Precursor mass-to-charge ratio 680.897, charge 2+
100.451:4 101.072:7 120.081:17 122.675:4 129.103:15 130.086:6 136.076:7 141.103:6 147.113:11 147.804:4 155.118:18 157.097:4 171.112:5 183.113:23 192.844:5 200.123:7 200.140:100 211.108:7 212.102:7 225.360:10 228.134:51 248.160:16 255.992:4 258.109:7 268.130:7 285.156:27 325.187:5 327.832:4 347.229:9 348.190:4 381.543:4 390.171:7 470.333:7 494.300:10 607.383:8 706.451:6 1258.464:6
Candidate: NLGLEQVLFVTK [high, 99%]
Modified residues: none
Molecular formula: C63H105N15O18
Backbone bonds with an ion: 8 of 11
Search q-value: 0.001
Fragment annotation: imm(Q) 101.072, imm(F) 120.081, y1-H2O 129.103, y1-NH3 130.086, y1 147.113, internal LG 171.112, a2 200.140, b2-NH3 211.108, b2 228.134, y2 248.160, internal EQ 258.109, b3-NH3 268.130, b3 285.156, y3 347.229, internal FVT 348.190, y4 494.300, y5 607.383, y6 706.451

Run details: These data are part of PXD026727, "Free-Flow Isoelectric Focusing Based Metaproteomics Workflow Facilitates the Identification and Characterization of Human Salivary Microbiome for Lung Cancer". Protease: trypsin. Instrument: Q Exactive Plus; fragmentation: HCD.